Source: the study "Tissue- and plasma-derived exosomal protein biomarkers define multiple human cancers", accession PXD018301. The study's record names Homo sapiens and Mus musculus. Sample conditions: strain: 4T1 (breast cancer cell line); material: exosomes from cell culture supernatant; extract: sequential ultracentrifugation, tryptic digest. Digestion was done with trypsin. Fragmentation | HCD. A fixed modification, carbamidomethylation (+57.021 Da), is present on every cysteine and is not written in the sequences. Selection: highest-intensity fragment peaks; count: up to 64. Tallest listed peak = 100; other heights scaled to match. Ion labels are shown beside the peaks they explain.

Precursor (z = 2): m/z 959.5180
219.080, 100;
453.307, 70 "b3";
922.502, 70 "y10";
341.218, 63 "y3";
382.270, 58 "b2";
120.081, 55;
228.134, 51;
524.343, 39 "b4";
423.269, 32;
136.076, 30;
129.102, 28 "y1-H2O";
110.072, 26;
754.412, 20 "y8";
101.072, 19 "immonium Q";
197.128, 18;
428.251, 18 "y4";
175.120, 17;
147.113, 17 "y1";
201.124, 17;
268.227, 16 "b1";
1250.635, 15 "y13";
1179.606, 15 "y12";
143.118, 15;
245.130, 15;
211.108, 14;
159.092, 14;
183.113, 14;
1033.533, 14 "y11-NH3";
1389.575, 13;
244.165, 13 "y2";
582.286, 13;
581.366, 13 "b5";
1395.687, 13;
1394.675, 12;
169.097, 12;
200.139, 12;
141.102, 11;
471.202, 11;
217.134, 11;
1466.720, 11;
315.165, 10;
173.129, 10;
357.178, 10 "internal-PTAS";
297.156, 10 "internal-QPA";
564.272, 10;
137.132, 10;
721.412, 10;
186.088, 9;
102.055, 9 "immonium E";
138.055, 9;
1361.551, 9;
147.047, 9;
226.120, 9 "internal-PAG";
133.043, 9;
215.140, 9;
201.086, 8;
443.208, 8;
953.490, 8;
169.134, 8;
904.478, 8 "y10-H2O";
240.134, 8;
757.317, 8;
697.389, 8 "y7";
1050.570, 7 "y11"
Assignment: [Myristoyl]-GNAAGSAEQPAGPTASPPK
ID confidence: 0.90
Chemical formula: C85H140N22O28 | Error: +0.4 ppm | Explained intensity: 44% | Bond coverage: 15 of 18 | Organism: Mus musculus